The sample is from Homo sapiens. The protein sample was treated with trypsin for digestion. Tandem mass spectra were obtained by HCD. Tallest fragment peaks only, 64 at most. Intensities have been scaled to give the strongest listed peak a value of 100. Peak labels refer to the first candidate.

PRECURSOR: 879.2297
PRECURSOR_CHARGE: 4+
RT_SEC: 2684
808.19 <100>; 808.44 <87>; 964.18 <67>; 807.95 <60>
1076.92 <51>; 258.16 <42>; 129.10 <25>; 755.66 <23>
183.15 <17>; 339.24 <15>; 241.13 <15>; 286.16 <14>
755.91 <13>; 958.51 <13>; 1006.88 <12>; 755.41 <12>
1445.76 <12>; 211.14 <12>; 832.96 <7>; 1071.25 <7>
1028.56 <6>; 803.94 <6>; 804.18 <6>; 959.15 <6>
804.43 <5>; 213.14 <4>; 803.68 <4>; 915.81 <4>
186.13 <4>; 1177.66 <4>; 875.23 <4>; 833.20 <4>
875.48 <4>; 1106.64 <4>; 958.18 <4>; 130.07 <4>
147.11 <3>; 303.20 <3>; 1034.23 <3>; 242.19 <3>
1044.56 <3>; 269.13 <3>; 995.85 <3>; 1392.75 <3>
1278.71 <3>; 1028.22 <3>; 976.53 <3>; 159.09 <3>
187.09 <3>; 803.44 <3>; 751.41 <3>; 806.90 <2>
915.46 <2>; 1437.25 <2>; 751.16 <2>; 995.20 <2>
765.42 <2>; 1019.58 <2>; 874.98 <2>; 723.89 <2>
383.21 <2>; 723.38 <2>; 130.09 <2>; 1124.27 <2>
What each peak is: 129.10 is y1-H2O | 130.09 is y1-NH3 | 147.11 is y1 | 159.09 is imm W | 183.15 is internal-PI-CO | 211.14 is internal-PI | 242.19 is internal-IK | 258.16 is a2 | 286.16 is b2 | 303.20 is y3 | 339.24 is internal-PIK | 383.21 is b3 | 765.42 is y14²⁺ | 807.95 is y29⁴⁺ | 808.19 is y29⁴⁺ M+1 | 808.44 is y21³⁺ | 874.98 is precursor-NH3⁴⁺ | 875.23 is precursor-NH3⁴⁺ M+1 | 875.48 is precursor-NH3⁴⁺ M+2 | 964.18 is y26³⁺ | 1006.88 is y27³⁺ | 1019.58 is y9 | 1044.56 is y28³⁺ | 1071.25 is b28³⁺ | 1076.92 is y29³⁺ | 1106.64 is y10 | 1177.66 is y11 | 1278.71 is y12 | 1392.75 is y13 | 1437.25 is y26-NH3²⁺ | 1445.76 is y26²⁺
Match: WVPIKPGQQGFSRINIYHNTASNTFRVVGVK
Certainty: 90%
Other candidates: none found
Calculated mass: 3512.8793 Da
Protein match: Ena/VASP-like protein (EVL, Q9UI08)
Location: 23-53
Protein's organism: Homo sapiens
Precursor neutral mass: 3512.890 Da
Order not fixed by the main ion series: W1-V2, P6-G10, F11-Y17, N23-V28, G29-V30